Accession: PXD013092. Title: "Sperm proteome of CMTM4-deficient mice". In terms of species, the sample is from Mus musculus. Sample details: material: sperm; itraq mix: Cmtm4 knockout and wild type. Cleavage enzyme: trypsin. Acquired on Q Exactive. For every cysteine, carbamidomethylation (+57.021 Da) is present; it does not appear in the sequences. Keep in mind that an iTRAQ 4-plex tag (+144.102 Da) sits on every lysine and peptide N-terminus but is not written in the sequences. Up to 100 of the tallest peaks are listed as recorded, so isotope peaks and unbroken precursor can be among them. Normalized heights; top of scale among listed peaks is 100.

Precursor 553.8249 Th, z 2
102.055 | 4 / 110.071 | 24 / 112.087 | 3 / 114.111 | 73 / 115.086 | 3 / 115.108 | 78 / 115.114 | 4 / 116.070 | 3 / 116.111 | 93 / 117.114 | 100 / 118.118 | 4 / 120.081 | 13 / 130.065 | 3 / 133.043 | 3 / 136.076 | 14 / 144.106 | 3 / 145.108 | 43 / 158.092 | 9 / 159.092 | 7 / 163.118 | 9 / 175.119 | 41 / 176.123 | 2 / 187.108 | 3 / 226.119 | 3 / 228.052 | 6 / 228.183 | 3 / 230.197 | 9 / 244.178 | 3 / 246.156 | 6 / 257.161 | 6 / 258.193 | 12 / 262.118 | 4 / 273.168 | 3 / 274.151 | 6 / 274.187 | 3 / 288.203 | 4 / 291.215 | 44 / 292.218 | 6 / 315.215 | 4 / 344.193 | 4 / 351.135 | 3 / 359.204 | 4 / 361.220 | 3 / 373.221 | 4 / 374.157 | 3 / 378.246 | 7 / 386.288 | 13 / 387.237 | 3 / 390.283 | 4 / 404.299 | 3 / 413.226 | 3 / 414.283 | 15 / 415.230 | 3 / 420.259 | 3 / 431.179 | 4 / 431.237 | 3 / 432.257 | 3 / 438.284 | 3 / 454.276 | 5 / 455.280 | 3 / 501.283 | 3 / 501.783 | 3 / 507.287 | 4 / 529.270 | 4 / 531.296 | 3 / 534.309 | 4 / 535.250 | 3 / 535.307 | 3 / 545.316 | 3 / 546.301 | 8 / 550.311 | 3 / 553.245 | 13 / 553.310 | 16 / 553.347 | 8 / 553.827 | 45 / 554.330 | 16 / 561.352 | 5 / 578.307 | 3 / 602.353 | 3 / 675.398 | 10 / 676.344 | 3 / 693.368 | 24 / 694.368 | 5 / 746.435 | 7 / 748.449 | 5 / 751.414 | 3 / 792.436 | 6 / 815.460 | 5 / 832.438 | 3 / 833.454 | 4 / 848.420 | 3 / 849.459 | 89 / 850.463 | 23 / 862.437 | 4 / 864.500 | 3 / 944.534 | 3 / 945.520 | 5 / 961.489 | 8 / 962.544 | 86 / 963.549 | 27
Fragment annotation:
112.087  R-NH3 immonium
114.111  reporter ion
115.108  reporter ion
115.114  reporter ion
116.111  reporter ion
117.114  reporter ion
118.118  reporter ion M+1
120.081  F immonium
145.108  tag ion
158.092  y1-NH3
175.119  y1
176.123  y1 M+1
187.108  internal-SV
230.197  a1
257.161  y2-NH3
258.193  b1
262.118  internal-FN
274.187  y2
315.215  b2
344.193  y3-NH3
361.220  y3
386.288  a3
414.283  b3
415.230  y4-NH3
432.257  y4
529.270  y5-NH3
545.316  p-NH3²⁺
546.301  y5
553.827  p²⁺
554.330  p²⁺ M+1
561.352  b4
675.398  b5
676.344  y6-NH3
693.368  y6
694.368  y6 M+1
746.435  b6
792.436  y7
815.460  b7-H2O
832.438  y8-NH3
849.459  y8
850.463  y8 M+1
ID: IGVFNASVR
Match confidence: 99%
Calculated mass: 1105.6366 Da
Error: -1.2 ppm
Bond coverage: 8 of 8
Organism: Mus musculus